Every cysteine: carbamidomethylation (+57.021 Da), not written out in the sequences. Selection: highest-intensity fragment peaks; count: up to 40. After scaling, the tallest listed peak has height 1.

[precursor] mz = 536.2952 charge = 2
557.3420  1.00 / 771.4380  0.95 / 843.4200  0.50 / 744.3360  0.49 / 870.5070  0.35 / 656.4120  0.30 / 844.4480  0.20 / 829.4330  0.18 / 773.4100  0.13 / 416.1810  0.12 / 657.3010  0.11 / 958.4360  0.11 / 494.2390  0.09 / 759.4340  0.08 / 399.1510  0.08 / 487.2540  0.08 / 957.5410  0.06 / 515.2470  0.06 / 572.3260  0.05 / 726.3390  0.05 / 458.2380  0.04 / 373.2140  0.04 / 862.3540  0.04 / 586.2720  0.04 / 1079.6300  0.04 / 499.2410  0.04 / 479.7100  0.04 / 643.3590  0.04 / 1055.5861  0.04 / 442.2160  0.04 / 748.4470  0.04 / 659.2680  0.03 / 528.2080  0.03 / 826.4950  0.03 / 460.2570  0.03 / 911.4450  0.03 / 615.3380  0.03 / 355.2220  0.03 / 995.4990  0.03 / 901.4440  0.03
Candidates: {"SNVDVPTALR": "90%"}
Precursor error: +3.6 ppm | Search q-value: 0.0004
Assignments: 557.3420 = y(5), 771.4380 = y(7), 870.5070 = y(8), 656.4120 = y(6), 416.1810 = b(4), 399.1510 = b(4)-17, 487.2540 = a(5), 515.2470 = b(5)

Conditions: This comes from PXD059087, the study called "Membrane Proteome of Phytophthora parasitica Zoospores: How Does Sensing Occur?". Organism(s): Phytophthora nicotianae. Sample details: material: zoospore flagella membrane fraction; time: zoospore stage; medium: V8 liquid medium, then 2% water agar for 7 days, zoospores released in water; extract: membrane-enriched (Mem-PER), SDS-PAGE gel band in-gel tryptic digest. Peptides were produced with trypsin as the protease. Measurements were performed with timsTOF Pro as the instrument.